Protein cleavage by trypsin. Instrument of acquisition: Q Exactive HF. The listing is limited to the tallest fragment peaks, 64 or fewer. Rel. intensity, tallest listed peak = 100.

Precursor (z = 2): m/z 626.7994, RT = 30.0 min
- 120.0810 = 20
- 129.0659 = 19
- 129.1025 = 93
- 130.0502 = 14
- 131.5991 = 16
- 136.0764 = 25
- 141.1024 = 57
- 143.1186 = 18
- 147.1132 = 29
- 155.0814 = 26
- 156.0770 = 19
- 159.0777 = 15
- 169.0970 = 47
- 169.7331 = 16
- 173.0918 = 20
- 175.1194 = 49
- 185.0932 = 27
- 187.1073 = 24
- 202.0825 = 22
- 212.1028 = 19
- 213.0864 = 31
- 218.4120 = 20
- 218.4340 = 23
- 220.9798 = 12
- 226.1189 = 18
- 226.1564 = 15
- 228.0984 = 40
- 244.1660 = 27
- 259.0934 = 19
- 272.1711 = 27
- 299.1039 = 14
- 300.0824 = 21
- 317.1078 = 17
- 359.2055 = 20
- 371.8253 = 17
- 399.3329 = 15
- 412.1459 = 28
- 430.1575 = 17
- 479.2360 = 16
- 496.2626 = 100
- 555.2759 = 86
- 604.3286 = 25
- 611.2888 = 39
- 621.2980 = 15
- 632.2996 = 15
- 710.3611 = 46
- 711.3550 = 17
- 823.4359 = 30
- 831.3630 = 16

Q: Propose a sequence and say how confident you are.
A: [Acetyl]-ANSDLVDHSPR
Estimated confidence: almost certain, 99%

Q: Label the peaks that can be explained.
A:
y1: 175.1194
b2: 228.0984
y2: 272.1711
NSD internal: 317.1078
y3: 359.2055
b4-18: 412.1459
b4: 430.1575
y4-17: 479.2360
y4: 496.2626
y5: 611.2888
y6: 710.3611
y7: 823.4359

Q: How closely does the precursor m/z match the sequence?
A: Calculated m/z 626.7995 implies an error of -0.1 ppm.

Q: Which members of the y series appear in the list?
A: y1, y2, y3, y4, y5, y6 and y7.